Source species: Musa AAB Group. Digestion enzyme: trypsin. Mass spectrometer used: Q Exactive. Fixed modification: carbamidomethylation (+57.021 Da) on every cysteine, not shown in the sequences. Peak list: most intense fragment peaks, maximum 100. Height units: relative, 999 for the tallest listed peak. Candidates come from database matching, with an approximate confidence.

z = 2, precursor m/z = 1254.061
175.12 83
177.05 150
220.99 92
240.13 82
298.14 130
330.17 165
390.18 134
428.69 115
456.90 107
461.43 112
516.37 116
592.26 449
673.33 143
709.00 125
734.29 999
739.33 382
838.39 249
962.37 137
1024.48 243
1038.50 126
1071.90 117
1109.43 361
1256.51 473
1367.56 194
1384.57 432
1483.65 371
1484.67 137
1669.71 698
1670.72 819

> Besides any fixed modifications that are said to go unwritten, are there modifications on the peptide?
The answer is no.

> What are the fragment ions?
[(390.18, "y3"), (734.29, "y6"), (962.37, "y8"), (1109.43, "y9"), (1256.51, "y10"), (1384.57, "y11"), (1483.65, "y12"), (1669.71, "y13"), (330.17, "b3"), (592.26, "b5"), (739.33, "b6"), (838.39, "b7"), (1024.48, "b8"), (1670.72, "y13 iso1")]

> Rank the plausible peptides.
TDLFDFVWVQFFNNPSCHFS
How sure: 99%
Alternatives: nothing close

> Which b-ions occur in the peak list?
b3, b5, b6, b7 and b8.

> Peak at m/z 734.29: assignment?
The ion y6 accounts for m/z 734.29: the last 6 residues (PSCHFS), charge 1+.

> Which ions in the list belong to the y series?
y3, y6, y8, y9, y10, y11, y12 and y13.